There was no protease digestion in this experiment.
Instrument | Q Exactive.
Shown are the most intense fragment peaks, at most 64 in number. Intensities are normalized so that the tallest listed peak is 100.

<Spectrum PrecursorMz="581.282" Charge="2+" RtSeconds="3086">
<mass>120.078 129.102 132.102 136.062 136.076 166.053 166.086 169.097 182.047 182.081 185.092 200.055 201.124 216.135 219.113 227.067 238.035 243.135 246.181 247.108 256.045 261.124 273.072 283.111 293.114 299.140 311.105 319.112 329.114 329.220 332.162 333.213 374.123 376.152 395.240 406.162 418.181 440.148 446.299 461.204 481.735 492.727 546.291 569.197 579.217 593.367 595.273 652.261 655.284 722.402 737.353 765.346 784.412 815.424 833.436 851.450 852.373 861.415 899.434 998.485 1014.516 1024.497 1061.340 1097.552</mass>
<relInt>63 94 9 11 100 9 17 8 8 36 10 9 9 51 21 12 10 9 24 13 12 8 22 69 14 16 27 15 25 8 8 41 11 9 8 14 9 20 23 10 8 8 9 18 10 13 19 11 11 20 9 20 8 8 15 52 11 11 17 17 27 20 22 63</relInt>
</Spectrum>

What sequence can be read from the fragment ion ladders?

With a charge of 2+, the precursor at m/z 581.282 amounts to 1160.549 Da as a neutral molecule.

y series, read from the C-terminus, beginning at water plus a proton (19.018):
y2 246.181: +227.163 = maybe K + V; order not shown
y3 333.213: +87.032 = S
y4 446.299: +113.086 = L/I
y5 593.367: +147.068 = F
y6 722.402: +129.035 = E
y7 851.450: +129.048 = E
y8 1014.516: +163.066 = Y
Gap from the last y ion to MH+: 147.04 = M(+15.99)

With a proton (1.007) as the starting point, the b ladder from the N-terminus reads:
b2 311.105: +310.098 = maybe M(+15.99) + Y; order not shown
b3 440.148: +129.043 = E
b4 569.197: +129.049 = E

These steps get as far as M(ox)YEEFLS{227.163}, leaving the gaps open. L = Leu or Ile.

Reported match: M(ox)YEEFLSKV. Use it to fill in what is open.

Gap 227.163 -> KV (227.163)
Its calculated mass is 1160.542 Da, and the precursor gives 1160.549.

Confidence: confident
Peak annotations:
immonium F: 120.078
immonium Y: 136.076
y(2): 246.181
b(2)-CH4SO: 247.108
a(2): 283.111
b(2): 311.105
internal-LSK: 329.220
y(3): 333.213
b(3)-CH4SO: 376.152
internal-EEF: 406.162
b(3): 440.148
y(4): 446.299
b(4): 569.197
y(5): 593.367
b(5)-CH4SO: 652.261
y(6): 722.402
b(6)-CH4SO: 765.346
y(7)-H2O: 833.436
y(7): 851.450
b(7)-CH4SO: 852.373
y(8): 1014.516